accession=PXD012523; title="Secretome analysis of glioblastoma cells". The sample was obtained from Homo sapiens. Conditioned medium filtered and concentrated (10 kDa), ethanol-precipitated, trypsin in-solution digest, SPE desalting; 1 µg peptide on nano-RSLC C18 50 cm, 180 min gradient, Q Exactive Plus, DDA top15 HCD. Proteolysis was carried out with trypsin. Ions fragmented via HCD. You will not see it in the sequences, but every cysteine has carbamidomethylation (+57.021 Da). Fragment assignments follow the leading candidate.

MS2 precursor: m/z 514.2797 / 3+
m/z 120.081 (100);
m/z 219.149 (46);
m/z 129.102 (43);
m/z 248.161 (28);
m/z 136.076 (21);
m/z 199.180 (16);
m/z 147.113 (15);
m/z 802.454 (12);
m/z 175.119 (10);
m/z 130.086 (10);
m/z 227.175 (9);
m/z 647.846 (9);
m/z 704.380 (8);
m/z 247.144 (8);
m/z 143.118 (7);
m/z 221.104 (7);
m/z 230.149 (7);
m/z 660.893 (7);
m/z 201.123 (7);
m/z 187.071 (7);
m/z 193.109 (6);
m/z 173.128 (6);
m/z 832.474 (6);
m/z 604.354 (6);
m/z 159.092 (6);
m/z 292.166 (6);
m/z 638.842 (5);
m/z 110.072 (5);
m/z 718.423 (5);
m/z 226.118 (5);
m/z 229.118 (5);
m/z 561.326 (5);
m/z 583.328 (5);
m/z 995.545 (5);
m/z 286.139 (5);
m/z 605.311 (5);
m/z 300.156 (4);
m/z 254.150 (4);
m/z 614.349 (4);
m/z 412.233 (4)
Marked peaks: 120.08 (imm(F)); 219.15 (a2+); 129.10 (y1-H2O+); 248.16 (y2+); 136.08 (imm(Y)); 147.11 (y1+); 130.09 (y1-NH3+); 647.85 (y11++); 704.38 (y6+); 247.14 (b2+); 230.15 (y2-H2O+); 201.12 (internal VE-CO); 187.07 (internal EG); 832.47 (y7+); 292.17 (internal YK); 638.84 (y11-H2O++); 229.12 (internal VE); 583.33 (y10++); 995.55 (y8+); 286.14 (internal VEG); 605.31 (y5+); 300.16 (internal EGL)
Proposed peptide: FVEGLYKVELDTK, 80%; else FVEGIYKVEIDTK, 20%
I/L variants: identical fragment masses.
Neutral mass: 1539.817 Da